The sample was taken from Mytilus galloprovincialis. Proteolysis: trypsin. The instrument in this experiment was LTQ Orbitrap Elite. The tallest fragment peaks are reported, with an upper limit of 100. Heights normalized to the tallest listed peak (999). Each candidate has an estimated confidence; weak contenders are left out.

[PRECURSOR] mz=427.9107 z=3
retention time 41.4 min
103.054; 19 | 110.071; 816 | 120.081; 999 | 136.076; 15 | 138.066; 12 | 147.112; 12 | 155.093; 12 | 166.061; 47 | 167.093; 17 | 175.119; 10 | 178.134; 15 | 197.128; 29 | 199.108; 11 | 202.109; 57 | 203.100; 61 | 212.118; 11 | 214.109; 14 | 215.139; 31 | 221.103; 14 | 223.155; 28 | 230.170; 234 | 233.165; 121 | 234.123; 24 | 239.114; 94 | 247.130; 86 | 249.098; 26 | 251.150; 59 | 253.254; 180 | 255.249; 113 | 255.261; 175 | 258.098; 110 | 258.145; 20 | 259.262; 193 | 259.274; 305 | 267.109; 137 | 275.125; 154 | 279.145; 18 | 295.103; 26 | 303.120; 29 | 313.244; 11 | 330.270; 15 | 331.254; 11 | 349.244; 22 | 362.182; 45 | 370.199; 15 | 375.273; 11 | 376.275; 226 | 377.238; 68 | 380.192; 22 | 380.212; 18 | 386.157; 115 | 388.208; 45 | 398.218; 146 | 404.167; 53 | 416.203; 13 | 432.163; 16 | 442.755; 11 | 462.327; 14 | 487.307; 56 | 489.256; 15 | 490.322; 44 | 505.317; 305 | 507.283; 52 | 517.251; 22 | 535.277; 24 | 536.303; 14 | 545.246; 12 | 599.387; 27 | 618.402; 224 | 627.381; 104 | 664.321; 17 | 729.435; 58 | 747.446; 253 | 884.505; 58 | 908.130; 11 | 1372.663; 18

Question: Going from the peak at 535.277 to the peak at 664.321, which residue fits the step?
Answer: The residue mass of glutamate (E) is 129.043, which matches the gap of 129.044.

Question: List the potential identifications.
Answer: {"FIHHEIEK[TMT6plex]": "confident, 98%"}

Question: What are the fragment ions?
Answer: H immonium at 110.071; F immonium at 120.081; IH-CO internal at 223.155; intact tag at 230.170; a2 at 233.165; HE-CO internal at 239.114; HH-CO internal at 247.130; HE-H2O internal at 249.098; IH internal at 251.150; HE internal at 267.109; HH internal at 275.125; HEI-H2O internal at 362.182; y1 at 376.275; HEI internal at 380.192; b3-H2O at 380.212; HHE-H2O internal at 386.157; IHH internal at 388.208; b3 at 398.218; HHE internal at 404.167; y5 2+ at 442.755; y2-H2O at 487.307; y2 at 505.317; a4 at 507.283; IHHE internal at 517.251; b4 at 535.277; y3 at 618.402; b5 at 664.321; y4-H2O at 729.435; y4 at 747.446; y5 at 884.505

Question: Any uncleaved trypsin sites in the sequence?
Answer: Zero missed sites.

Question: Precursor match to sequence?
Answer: The expected m/z is 427.9099, making the error +1.8 ppm.

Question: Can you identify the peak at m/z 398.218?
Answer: m/z 398.218 is due to b3, that is, the first 3 residues (FIH), charge 1+.

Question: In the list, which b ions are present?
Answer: b3, b4 and b5.